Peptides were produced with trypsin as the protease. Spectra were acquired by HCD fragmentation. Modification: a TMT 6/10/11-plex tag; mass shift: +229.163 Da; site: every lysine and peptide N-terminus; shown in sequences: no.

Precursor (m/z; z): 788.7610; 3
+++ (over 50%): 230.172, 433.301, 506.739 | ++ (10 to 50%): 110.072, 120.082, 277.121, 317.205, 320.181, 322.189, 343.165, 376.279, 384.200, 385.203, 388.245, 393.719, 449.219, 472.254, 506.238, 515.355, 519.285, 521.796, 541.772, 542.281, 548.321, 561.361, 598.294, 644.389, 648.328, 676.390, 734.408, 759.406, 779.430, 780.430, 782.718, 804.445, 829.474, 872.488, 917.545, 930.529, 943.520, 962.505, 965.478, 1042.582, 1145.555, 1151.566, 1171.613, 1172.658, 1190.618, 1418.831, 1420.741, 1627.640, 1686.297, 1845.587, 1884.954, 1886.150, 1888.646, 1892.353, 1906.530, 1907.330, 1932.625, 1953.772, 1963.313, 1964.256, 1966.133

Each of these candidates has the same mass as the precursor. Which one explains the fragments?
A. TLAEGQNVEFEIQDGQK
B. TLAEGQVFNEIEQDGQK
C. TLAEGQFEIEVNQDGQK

The answer is A. Looking at matched b and y ions, we get 9 for A, 6 for B and 6 for C.

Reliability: near certain, 98%
Peak identities: 120.082: immonium F, 230.172: intact tag, 343.165: int(NVE), 376.279: y(1), 393.719: y(5)-H2O++, 561.361: y(3), 644.389: b(4), 676.390: y(4), 759.406: y(11)-H2O++, 804.445: y(5), 829.474: b(6), 917.545: y(6), 943.520: b(7), 1042.582: b(8), 1171.613: b(9)